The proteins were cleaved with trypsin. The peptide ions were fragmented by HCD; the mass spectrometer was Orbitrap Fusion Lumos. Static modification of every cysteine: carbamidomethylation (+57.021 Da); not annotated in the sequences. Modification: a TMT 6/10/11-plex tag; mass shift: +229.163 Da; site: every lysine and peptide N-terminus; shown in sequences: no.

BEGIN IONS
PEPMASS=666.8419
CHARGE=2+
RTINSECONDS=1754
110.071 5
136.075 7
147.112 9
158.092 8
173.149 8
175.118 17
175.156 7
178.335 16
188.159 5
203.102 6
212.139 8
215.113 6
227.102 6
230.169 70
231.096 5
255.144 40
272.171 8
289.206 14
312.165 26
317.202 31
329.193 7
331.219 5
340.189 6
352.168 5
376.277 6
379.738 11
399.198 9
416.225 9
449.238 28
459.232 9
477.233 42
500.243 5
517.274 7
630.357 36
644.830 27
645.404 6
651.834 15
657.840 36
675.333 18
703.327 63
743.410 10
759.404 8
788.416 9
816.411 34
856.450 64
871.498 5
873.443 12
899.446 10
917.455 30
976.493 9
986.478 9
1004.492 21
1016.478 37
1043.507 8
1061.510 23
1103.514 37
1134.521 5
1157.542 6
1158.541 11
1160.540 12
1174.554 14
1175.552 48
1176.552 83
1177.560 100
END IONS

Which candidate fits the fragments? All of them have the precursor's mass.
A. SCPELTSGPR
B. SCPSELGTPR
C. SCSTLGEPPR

A; SCPELTSGPR. Ion types: b and y; matched: 16 for A, 8 for B and 7 for C.

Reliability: confident
Annotation:
y1-NH3 158.092
y1 175.118
int. PE 227.102
intact tag 230.169
y2-NH3 255.144
y2 272.171
a1 289.206
y3-NH3 312.165
b1 317.202
y3 329.193
int. PEL 340.189
y4-NH3 399.198
y4 416.225
a2 449.238
b2 477.233
y5-NH3 500.243
y5 517.274
y6 630.357
p-H2O²⁺ 657.840
a4 675.333
b4 703.327
y7 759.404
a5 788.416
b5 816.411
y8 856.450
b6-H2O 899.446
b6 917.455
a7 976.493
b7-H2O 986.478
b7 1004.492
y9 1016.478
b8-H2O 1043.507
b8 1061.510